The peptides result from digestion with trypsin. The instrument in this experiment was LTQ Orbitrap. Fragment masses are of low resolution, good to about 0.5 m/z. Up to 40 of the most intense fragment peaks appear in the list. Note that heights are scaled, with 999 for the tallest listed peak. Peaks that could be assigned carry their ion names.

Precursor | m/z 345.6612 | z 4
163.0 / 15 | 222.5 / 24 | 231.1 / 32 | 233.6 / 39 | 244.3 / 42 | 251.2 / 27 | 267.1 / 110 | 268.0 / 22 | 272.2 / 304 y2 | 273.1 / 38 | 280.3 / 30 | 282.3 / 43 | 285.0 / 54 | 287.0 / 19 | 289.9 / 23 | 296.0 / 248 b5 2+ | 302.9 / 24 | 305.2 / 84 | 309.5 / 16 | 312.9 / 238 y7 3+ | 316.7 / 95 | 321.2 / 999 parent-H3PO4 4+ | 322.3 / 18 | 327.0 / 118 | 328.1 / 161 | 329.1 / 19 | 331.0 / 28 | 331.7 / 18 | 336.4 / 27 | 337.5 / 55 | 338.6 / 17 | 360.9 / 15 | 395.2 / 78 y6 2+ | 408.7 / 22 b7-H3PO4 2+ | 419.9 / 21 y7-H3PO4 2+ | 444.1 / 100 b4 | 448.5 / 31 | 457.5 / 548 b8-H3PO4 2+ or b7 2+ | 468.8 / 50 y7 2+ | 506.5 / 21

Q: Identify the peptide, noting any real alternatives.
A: GRDDFRS(+79.97)PPPR
Probability correct: 0.98

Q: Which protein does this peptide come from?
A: Putative clathrin assembly protein At2g25430 (At2g25430, Q8LF20), residues 181 to 191; the same sequence is also encoded elsewhere (other genes: 3).

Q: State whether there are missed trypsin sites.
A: Missed after R2 and R6; count 2.